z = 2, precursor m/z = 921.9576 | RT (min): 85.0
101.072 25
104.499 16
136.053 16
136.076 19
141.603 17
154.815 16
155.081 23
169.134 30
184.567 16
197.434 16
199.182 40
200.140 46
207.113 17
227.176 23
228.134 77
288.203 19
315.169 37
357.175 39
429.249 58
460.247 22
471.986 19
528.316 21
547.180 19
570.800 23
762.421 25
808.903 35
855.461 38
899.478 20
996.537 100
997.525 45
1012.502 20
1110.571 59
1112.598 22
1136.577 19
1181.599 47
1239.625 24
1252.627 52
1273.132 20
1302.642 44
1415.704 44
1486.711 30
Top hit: NLEAYAANPHSFVFTR[Label:13C(6)]
Certainty: fairly confident
Mods: a heavy SILAC label on R16 | Formula: C78[13C]6H121N23O24 | Mass error: -8.1 ppm | Intensity explained: 47% | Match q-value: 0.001 | Stretches of unproven order: N1-L2, S11-F12, F14-R16
What each peak is: 136.076 = immonium Y; 200.140 = a2; 228.134 = b2; 357.175 = b3; 429.249 = y3; 528.316 = y4; 762.421 = y6; 899.478 = y7; 996.537 = y8; 1110.571 = y9; 1181.599 = y10; 1252.627 = y11; 1415.704 = y12

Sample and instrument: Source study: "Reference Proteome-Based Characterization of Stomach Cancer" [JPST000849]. The sample was taken from Homo sapiens. Recorded for this sample: strain: SNU-1; material: cells; health: stomach cancer; fraction: fraction 7. The digest was prepared with trypsin. Setup: Q Exactive, HCD.